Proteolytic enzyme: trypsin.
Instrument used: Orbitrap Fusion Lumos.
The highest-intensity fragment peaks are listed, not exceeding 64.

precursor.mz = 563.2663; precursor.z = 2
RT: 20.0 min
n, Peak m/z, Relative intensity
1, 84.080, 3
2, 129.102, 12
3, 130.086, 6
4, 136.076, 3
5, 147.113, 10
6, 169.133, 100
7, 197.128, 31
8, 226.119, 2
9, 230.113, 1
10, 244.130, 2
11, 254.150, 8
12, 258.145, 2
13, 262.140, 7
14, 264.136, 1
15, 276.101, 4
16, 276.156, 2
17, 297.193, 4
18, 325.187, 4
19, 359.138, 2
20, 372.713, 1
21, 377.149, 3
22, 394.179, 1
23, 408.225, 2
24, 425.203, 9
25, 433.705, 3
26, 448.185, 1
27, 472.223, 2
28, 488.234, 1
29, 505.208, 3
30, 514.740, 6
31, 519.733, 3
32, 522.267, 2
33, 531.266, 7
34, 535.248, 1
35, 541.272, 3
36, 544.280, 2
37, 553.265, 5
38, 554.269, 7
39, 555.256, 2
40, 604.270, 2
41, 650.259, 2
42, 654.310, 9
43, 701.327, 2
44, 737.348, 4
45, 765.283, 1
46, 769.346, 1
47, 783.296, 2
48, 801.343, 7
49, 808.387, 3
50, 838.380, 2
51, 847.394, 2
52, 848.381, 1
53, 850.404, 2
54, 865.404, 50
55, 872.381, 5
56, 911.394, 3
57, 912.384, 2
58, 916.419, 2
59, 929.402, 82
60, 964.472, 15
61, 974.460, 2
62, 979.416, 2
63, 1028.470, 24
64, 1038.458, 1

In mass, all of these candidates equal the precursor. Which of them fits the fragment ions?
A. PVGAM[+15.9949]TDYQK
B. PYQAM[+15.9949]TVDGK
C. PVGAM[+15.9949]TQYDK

C

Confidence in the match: 0.99
Labelled peaks:
* 84.08 = K-NH3 immonium
* 129.10 = y1-H2O+
* 130.09 = y1-NH3+
* 136.08 = Y immonium
* 147.11 = y1+
* 169.13 = a2+
* 197.13 = b2+
* 230.11 = int TQ
* 244.13 = y2-H2O+
* 254.15 = b3+
* 262.14 = y2+
* 276.10 = int GAM[+15.9949]
* 297.19 = a4+
* 325.19 = b4+
* 359.14 = int M[+15.9949]TQ-H2O
* 377.15 = int M[+15.9949]TQ
* 408.23 = b5-CH4SO+
* 425.20 = y3+
* 448.19 = int AM[+15.9949]TQ
* 472.22 = b5+
* 514.74 = y9++
* 531.27 = prec-CH4SO++
* 535.25 = y4-H2O+
* 553.27 = y4+
* 555.26 = b6-H2O+
* 654.31 = y5+
* 701.33 = b7+
* 737.35 = y6-CH4SO+
* 801.34 = y6+
* 808.39 = y7-CH4SO+
* 865.40 = y8-CH4SO+
* 872.38 = y7+
* 911.39 = y8-H2O+
* 912.38 = y8-NH3+
* 929.40 = y8+
* 964.47 = y9-CH4SO+
* 979.42 = b9+
* 1028.47 = y9+